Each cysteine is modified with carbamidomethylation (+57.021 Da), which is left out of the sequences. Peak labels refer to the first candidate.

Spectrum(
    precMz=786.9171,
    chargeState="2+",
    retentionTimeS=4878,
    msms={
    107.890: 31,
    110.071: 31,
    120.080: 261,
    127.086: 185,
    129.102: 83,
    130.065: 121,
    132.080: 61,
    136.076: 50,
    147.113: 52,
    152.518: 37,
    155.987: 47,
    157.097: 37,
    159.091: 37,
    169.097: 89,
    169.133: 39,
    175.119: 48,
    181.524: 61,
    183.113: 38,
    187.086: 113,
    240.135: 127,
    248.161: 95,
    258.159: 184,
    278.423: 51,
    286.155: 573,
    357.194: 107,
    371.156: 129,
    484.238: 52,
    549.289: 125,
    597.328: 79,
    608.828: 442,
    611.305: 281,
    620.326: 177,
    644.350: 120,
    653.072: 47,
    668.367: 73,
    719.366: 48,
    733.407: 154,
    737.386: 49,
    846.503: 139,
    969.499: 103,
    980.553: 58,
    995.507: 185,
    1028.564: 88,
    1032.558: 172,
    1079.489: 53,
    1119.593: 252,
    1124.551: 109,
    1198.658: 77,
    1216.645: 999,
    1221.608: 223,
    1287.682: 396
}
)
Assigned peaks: y1 +K at 147.113 | y2 +T at 248.161 | y5 +SVD at 549.289 | y6 +A at 620.326 | y7 +L at 733.407 | y8 +L at 846.503 | y10 +GE at 1032.558 | y11 +S at 1119.593 | y12 +P at 1216.645 | y12++ at 608.828 | y13 +A at 1287.682 | y13++ at 644.350 | y14++ +W at 737.386 | b2 +VW at 286.155 | b3 +A at 357.194 | y1-H2O at 129.102 | a2 at 258.159 | internal-AP at 169.097 | internal-PSGE at 371.156 | internal-PSGEL at 484.238 | internal-PSGELL at 597.328 | immonium W at 159.091
Top hit: VWAPSGELLASVDTK (prob. 99%)
Modifications: none
Molecular formula: C71H113N17O23
Mass error: +0.1 ppm
Bond coverage: 11 of 14
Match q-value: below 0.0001
From protein: Uncharacterized protein (TGME49_297460, S8GJX1)
Protein positions: 230-244
Taxon: Toxoplasma gondii
Observed mass: 1571.820 Da

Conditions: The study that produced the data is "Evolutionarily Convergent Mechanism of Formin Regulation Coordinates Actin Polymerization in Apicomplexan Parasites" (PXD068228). The sample is from Toxoplasma gondii ME49. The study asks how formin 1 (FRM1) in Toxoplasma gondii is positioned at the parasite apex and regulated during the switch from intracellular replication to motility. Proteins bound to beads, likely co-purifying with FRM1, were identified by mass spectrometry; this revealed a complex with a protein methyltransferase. Sample details: strain: ME49; extract: in-gel tryptic digest. Protein digestion was performed with trypsin. The data come from Orbitrap Eclipse.